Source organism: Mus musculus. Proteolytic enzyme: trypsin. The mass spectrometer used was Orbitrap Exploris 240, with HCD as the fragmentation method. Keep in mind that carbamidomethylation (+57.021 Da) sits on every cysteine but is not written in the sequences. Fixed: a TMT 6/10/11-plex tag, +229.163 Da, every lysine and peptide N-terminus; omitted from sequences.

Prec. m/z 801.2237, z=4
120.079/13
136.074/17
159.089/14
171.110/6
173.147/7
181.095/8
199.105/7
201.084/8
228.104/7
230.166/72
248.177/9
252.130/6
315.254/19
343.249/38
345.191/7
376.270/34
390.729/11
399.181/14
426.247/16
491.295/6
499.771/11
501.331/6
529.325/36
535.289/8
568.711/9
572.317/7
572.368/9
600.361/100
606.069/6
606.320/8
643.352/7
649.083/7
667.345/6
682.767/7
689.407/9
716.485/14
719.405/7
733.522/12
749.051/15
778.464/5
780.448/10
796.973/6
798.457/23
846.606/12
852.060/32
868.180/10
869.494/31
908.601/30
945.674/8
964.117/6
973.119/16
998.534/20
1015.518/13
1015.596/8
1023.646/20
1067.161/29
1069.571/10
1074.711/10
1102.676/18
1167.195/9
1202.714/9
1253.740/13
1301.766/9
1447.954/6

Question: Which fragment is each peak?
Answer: 600.361 is b3; 230.166 is tag ion; 343.249 is b1; 529.325 is b2; 376.270 is y1; 852.060 is y9++; 869.494 is b6; 908.601 is y10++; 1067.161 is y13++; 798.457 is b5; 998.534 is b7; 1023.646 is y12++; 315.254 is a1; 1102.676 is y14++; 973.119 is y11++; 159.089 is imm. W; 716.485 is y6++; 399.181 is int. PTAE; 733.522 is y2; 846.606 is y3; 868.180 is y18+++; 1074.711 is y5; 780.448 is b5-H2O; 1069.571 is b8; 1301.766 is y18++; 1167.195 is y15++; 572.368 is a3; 1202.714 is y16++; 201.084 is int. AE; 945.674 is y4; 181.095 is int. PT-H2O; 649.083 is y11+++; 682.767 is y12+++; 199.105 is int. PT; 964.117 is y11-H2O++; 796.973 is parent-NH3++++; 171.110 is int. GL; 501.331 is a2; 606.069 is y10+++; 778.464 is y15+++

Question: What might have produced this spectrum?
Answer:
#1 IWAPTAEASTELTGLKEVIKK (prob. 0.99)

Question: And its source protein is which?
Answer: DDB1- and CUL4-associated factor 8 (Dcaf8, Q8N7N5), residues 498 to 518.

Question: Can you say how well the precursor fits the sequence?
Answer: We calculate m/z 801.2372, so the error is -16.8 ppm.

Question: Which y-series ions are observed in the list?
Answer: y1, y2, y3, y4, y5, y6, y9, y10, y11, y12, y13, y14, y15, y16 and y18.